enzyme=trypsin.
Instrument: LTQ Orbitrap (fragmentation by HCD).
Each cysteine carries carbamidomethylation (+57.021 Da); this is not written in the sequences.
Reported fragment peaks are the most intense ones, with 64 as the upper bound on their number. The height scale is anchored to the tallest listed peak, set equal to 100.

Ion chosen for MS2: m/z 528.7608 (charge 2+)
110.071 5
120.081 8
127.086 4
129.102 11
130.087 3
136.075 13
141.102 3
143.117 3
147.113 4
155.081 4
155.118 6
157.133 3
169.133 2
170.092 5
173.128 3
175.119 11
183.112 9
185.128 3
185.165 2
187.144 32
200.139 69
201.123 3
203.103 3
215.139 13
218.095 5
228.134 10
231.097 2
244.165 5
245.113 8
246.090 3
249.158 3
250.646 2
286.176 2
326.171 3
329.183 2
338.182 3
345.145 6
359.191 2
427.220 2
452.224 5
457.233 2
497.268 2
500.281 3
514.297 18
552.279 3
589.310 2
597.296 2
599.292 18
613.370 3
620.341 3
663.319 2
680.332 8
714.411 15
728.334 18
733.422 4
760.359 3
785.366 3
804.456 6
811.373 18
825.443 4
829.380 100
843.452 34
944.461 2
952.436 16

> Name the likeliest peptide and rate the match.
NITEFNYR [0.99]

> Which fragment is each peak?
829.380 → y6
200.139 → a2
187.144 → internal IT-CO
728.334 → y5
811.373 → y6-H2O
599.292 → y4
215.139 → internal IT
136.075 → immonium Y
175.119 → y1
228.134 → b2
120.081 → immonium F
452.224 → y3
338.182 → y2
203.103 → internal TE-CO
231.097 → internal TE
329.183 → b3

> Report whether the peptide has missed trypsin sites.
None were missed.

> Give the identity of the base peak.
The annotation at m/z 829.380 is y6, which stands for the last 6 residues (TEFNYR), charge 1+.

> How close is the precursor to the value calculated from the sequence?
The theoretical value, m/z 528.7591, yields a relative error of +3.3 ppm.